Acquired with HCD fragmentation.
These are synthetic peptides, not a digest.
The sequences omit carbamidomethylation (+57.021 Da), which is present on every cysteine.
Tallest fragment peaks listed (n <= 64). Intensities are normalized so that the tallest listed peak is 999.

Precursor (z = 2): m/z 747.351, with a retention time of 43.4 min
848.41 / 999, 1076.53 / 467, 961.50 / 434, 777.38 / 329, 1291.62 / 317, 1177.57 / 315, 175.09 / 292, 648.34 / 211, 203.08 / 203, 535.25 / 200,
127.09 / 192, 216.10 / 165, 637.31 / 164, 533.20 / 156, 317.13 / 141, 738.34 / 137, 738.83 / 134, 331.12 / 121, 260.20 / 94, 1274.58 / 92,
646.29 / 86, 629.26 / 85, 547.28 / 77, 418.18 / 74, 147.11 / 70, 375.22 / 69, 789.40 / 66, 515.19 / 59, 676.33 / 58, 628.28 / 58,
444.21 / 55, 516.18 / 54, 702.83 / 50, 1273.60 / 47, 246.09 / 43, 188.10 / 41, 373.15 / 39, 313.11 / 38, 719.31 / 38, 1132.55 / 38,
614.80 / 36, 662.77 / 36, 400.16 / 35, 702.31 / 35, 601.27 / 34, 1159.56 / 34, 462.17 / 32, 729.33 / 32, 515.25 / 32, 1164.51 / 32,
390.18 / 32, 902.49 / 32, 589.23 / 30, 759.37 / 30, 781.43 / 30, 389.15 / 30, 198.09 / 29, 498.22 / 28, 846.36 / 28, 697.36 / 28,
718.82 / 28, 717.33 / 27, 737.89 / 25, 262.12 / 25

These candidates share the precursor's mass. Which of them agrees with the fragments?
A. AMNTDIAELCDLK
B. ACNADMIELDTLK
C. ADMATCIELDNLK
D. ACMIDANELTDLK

Option A. b and y ions matched in the spectrum: 18 for A, 2 for B, 3 for C and 3 for D.

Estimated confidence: confident
Ion assignments:
- 848.41: y7
- 1076.53: y9
- 961.50: y8
- 777.38: y6
- 1291.62: y11
- 1177.57: y10
- 175.09: a2
- 648.34: y5
- 203.08: b2
- 535.25: y4
- 216.10: internal NT
- 637.31: y11-H2O^2
- 533.20: b5
- 317.13: b3
- 738.34: precursor-H2O^2
- 738.83: precursor-NH3^2
- 331.12: internal NTD
- 260.20: y2
- 1274.58: y11-NH3
- 646.29: b6
- 629.26: b6-NH3
- 418.18: b4
- 147.11: y1
- 375.22: y3
- 515.19: b5-H2O
- 628.28: b6-H2O
- 444.21: internal NTDI
- 516.18: b5-NH3
- 702.83: y12-H2O^2
- 1273.60: y11-H2O
- 246.09: internal MN
- 188.10: internal NT-CO
- 313.11: internal NTD-H2O
- 400.16: b4-H2O
- 1159.56: y10-H2O
- 462.17: internal MNTD
- 759.37: y6-H2O
- 389.15: internal LCD
- 198.09: internal NT-H2O
- 846.36: b8
- 717.33: b7